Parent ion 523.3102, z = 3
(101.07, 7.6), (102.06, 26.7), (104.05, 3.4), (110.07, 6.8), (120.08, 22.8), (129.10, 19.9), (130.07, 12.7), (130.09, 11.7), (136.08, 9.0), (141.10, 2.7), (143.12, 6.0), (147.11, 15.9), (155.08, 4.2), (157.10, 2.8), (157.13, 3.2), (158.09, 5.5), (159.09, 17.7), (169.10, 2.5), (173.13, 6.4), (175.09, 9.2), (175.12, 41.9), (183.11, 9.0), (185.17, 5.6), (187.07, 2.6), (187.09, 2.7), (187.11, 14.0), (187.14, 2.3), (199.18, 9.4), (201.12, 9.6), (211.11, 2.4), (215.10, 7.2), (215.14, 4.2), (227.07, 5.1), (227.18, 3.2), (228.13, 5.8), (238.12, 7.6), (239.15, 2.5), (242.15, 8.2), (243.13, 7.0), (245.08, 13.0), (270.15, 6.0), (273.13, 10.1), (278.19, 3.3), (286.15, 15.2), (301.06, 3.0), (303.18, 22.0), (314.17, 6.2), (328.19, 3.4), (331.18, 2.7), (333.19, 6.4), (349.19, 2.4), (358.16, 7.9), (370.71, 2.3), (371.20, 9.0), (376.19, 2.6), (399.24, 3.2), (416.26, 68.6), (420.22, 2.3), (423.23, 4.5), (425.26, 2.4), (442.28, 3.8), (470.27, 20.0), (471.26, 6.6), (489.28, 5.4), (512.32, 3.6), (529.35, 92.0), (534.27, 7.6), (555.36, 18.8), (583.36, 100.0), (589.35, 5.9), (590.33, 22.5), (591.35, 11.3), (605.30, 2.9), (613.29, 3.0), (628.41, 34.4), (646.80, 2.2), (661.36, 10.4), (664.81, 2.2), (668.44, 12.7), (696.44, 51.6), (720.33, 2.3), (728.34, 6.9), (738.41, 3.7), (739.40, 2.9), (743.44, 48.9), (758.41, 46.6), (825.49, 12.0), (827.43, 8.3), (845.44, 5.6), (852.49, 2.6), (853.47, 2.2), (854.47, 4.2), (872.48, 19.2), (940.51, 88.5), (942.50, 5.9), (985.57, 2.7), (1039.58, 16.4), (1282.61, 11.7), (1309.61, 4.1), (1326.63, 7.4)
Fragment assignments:
y1 175.12
y2 303.18
y3 416.26
y4 529.35
y5 628.41
y6 743.44
y7 872.48
y8 985.57
b3 371.20
b4 470.27
b5 583.36
b6 696.44
b7 825.49
b8 940.51
b9 1039.58
y1-17 158.09
y2-17 286.15
y3-17 399.24
y4-17 512.32
y7-18 854.47
b2-17 239.15
b2-17^2+ 120.08
a4 442.28
a5 555.36
a6 668.44
internal DV-28 187.11
internal LL-28 199.18
internal DV 215.10
internal LE-28 215.14
internal ED-18 227.07
internal LL 227.18
internal LQ 242.15
internal LE 243.13
internal ED 245.08
internal DVL 328.19
internal LED 358.16
Q immonium 101.07
E immonium 102.06
Peptide call: VRDVLLEDVLLQR
Posterior probability: 99%
Elemental formula: C69H122N20O21 | Calculated monoisotopic mass: 1566.9093 Da | Precursor mass error: -0.4 ppm | Order not shown by the fragments: V1-D3

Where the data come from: Sampled organism(s): Trypanosoma brucei. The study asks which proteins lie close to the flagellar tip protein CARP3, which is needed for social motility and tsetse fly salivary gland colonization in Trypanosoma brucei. Cleaved with trypsin. The measurements were made on Q Exactive. Peaks come from MaxQuant's processed lists, in which most multiply charged fragments are given as 1+.